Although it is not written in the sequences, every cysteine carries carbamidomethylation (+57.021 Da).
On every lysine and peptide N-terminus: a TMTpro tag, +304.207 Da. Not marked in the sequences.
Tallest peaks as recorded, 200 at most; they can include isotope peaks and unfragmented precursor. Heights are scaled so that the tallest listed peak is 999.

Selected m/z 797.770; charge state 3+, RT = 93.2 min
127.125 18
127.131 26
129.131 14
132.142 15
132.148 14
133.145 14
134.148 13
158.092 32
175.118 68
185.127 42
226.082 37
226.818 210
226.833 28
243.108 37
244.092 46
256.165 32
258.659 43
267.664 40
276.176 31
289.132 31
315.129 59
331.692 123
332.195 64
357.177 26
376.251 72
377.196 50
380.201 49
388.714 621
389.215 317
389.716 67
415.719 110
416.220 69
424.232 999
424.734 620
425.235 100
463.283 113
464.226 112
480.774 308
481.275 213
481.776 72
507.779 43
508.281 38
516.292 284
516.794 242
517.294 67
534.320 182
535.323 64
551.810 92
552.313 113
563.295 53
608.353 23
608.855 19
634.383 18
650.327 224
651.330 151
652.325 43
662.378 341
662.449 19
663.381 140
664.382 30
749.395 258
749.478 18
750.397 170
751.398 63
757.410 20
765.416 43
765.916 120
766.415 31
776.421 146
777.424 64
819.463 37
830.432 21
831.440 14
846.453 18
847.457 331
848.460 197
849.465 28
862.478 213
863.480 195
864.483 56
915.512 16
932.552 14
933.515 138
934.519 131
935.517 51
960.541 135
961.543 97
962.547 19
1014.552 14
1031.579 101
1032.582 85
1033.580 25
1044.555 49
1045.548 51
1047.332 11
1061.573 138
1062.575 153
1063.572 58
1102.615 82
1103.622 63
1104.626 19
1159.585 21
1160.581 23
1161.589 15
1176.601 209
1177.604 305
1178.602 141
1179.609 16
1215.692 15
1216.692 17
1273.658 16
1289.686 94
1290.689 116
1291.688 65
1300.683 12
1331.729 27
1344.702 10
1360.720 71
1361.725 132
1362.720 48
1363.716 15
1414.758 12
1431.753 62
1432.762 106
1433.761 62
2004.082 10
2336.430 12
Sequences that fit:
1. ASAQNALAAIDQAIVSVSAMR: very high
PTMs: only the fixed ones
Chemical formula: C95[13C]7H176N28[15N]2O33S
Calculated monoisotopic mass: 2390.2912 Da
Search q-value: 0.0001
Protein match: Flagellin (flaA, Q6MQQ2)
Ion assignments:
662.378	b(4)
847.457	b(6)
749.395	y(7)
650.327	y(6)
862.478	y(8)
1176.601	y(11)
848.460	b(6) M+1
863.480	y(8) M+1
534.320	b(3)
750.397	y(7) M+1
1062.575	y(10) M+1
651.330	y(6) M+1
776.421	b(5)
663.381	b(4) M+1
933.515	y(9)
1061.573	y(10)
960.541	b(7)
934.519	y(9) M+1
1290.689	y(12) M+1
463.283	b(2)
464.226	y(4)
1432.762	y(14) M+1
1031.579	b(8)
961.543	b(7) M+1
1289.686	y(12)
1032.582	b(8) M+1
1102.615	b(9)
376.251	b(1)
1360.720	y(13)
175.118	y(1)
1291.688	y(12) M+2
777.424	b(5) M+1
535.323	b(3) M+1
1103.622	b(9) M+1
751.398	y(7) M+2
1433.761	y(14) M+2
1431.753	y(14)
315.129	internal-DQA
1063.572	y(10) M+2
864.483	y(8) M+2
563.295	y(5)
935.517	y(9) M+2
377.196	y(3)
1044.555	y(10)-17
244.092	internal-DQ
185.127	internal-AL
243.108	internal-QN
819.463	a(6)
158.092	y(1)-17
256.165	internal-ALA
289.132	y(2)-17
664.382	b(4) M+2
849.465	b(6) M+2
127.131	tag reporter
357.177	internal-IDQ
1033.580	b(8) M+2
1160.581	y(11)-17 M+1
1159.585	y(11)-17
830.432	b(6)-17
1104.626	b(9) M+2
962.547	b(7) M+2
634.383	a(4)
127.125	tag reporter
1216.692	b(10) M+1
915.512	y(9)-18
1161.589	y(11)-17 M+2
132.142	tag reporter
1215.692	b(10)
831.440	b(6)-17 M+1
932.552	a(7)
133.145	tag reporter
1014.552	b(8)-17
132.148	tag reporter
129.131	tag reporter
134.148	tag reporter

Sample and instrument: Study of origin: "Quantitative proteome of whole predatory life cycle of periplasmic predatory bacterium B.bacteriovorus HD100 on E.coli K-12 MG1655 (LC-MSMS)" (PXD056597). Origin (species): Bdellovibrio bacteriovorus HD100. Experimental condition: strain: HD100 and K-12 MG1655; material: cell pellet; genotype: wild type; medium: Ca/HEPES buffer. For digestion, trypsin was used. The instrument used was Orbitrap Fusion Lumos.